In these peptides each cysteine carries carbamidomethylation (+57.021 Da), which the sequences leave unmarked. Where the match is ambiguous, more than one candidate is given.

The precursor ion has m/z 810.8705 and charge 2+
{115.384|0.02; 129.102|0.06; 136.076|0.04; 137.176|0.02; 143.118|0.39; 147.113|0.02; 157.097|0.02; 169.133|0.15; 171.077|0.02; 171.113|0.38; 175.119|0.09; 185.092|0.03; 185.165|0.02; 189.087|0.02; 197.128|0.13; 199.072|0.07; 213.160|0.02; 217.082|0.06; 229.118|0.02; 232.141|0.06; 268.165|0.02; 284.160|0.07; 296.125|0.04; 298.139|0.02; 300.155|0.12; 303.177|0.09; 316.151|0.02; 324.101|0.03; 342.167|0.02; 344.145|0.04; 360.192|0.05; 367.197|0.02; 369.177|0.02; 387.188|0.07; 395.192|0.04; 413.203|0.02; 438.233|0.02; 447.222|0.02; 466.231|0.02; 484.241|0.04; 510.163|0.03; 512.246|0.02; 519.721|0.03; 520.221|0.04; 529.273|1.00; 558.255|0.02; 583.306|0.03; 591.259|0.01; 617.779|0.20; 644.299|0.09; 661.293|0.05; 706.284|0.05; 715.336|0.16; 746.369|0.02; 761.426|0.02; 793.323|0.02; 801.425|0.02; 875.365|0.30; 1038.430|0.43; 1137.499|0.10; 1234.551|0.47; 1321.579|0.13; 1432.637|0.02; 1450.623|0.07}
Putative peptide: AVESPVYCADPEAGR (very strong)
Modifications: only the fixed ones
Chemical formula: C68H105N19O25S
Precursor mass error: +0.9 ppm
Matched intensity: 92%
Cleavages seen: 12 of 14
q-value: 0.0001
Precursor neutral mass: 1619.726 Da
Fragment matches:
136.076  imm(Y)
143.118  a2
157.097  internal SP-CO
169.133  internal PV-CO
171.113  b2
175.119  y1
185.092  internal SP
189.087  internal ES-CO
197.128  internal PV
199.072  internal ES-H2O
217.082  internal ES
229.118  internal VE
232.141  y2
284.160  internal SPV
298.139  internal PEA
300.155  b3
303.177  y3
316.151  internal VES
324.101  internal YC
360.192  internal PVY
369.177  b4-H2O
387.188  b4
413.203  internal VESP
447.222  internal SPVY
466.231  b5-H2O
484.241  b5
510.163  internal YCAD
512.246  y5-NH3
519.721  y9++
520.221  internal PVYC
529.273  y5
583.306  b6
591.259  internal PVYCA
617.779  y11++
644.299  y6
661.293  y12++
706.284  internal PVYCAD
715.336  y7
746.369  b7
875.365  y8
1038.430  y9
1137.499  y10
1234.551  y11
1321.579  y12
1450.623  y13

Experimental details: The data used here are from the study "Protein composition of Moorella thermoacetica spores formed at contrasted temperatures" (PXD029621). Taxon: Moorella thermoacetica ATCC 39073. The study asks how sporulation temperature affects the structure and protein composition of Moorella thermoacetica spores. Spores were produced at the optimal (55 °C) or low-limit (45 °C) temperature, and total spore protein extracts were compared by label-free shotgun proteomics on three biological replicates per temperature. Conditions of this sample: strain: ATCC 39073; material: spores; treatment: sporulation at 55 °C; medium: meat liver agar; extract: total spore protein extract. Enzymatic digestion was performed using trypsin. Mass spectrometer: Exactive Plus. Fragmentation method: HCD.